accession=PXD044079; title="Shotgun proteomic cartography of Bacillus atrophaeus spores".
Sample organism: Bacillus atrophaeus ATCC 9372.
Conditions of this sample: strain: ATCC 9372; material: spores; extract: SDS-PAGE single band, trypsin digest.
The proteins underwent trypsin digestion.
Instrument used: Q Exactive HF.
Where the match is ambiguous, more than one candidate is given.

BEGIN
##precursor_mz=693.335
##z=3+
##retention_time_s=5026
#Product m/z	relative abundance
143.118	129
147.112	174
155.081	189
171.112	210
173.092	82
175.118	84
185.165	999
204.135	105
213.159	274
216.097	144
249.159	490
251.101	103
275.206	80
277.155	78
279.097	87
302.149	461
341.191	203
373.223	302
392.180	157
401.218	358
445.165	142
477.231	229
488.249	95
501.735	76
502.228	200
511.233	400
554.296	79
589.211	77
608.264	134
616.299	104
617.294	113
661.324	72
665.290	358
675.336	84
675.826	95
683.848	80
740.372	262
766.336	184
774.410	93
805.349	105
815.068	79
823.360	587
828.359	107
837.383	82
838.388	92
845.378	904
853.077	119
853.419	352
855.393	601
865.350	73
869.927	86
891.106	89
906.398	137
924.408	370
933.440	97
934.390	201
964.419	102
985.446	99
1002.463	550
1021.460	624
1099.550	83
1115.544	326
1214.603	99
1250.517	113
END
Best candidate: VIPGFVSQGGDPTGTGMGGSEK (90%)
Elemental formula: C88H140N24O32S; Monoisotopic mass: 2076.9786 Da; Share of listed intensity explained: 44%; Cleavages seen: 10 of 21; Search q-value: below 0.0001; Source protein: Peptidyl-prolyl cis-trans isomerase (BATR1942_09585, A0ABM5LY82); Species: Bacillus atrophaeus; Neutral mass: 2076.983 Da; Order taken from the database: V1-I2, P3-Q8, G9-D11, G18-E21
What each peak is:
147.112 y1
173.092 y3-H2O++
185.165 a2
213.159 b2
216.097 GTG internal
302.149 PGF internal
401.218 PGFV internal
477.231 y5
488.249 PGFVS internal
502.228 y11-H2O++
511.233 y11++
608.264 y6
665.290 y7
766.336 y8
805.349 y9-H2O
823.360 y9
906.398 y10-H2O
924.408 y10
1021.460 y11
1250.517 y14